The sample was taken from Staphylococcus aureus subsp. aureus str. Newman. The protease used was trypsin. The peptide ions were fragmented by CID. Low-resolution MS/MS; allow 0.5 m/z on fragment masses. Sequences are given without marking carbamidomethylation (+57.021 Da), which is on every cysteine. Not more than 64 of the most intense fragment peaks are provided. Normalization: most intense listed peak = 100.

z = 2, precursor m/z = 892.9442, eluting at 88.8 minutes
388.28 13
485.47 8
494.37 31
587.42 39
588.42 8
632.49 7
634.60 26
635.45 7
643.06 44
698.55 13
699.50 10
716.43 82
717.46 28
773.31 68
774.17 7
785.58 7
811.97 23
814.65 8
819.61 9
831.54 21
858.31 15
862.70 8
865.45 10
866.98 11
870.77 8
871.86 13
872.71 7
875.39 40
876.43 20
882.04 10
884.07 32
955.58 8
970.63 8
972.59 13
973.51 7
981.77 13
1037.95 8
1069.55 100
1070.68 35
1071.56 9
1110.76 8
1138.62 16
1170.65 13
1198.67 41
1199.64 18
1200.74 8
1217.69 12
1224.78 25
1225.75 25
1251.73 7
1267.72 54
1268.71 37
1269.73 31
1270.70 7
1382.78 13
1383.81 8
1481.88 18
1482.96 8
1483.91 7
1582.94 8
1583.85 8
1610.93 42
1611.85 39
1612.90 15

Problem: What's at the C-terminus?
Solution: R, that is, arginine.

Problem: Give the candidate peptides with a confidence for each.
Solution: [Gln->pyro-Glu]-QEFIPAERDEALVER - 0.99

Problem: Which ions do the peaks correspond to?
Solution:
388.28 b3
485.47 y8-H2O++
494.37 y8++
587.42 y5
588.42 y5 M+1
643.06 y11++
698.55 y6-H2O
716.43 y6
717.46 y6 M+1
773.31 y13++
831.54 y7
884.07 precursor-H2O++
970.63 y8-NH3
1069.55 b9
1070.68 b9 M+1
1170.65 y10-NH3 or a10
1198.67 b10
1199.64 b10 M+1
1251.73 b11-H2O
1267.72 y11-NH3
1268.71 y11-NH3 M+1
1382.78 b12
1383.81 b12 M+1
1481.88 b13
1482.96 b13 M+1
1582.94 a14
1610.93 b14
1611.85 b14 M+1

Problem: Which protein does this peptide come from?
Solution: Polyribonucleotide nucleotidyltransferase (pnp, A6QGH3), residues 231 to 245.

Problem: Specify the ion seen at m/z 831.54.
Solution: m/z 831.54 is y7: the last 7 residues (DEALVER), charge 1+.

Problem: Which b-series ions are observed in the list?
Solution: b3, b9, b10, b12, b13 and b14.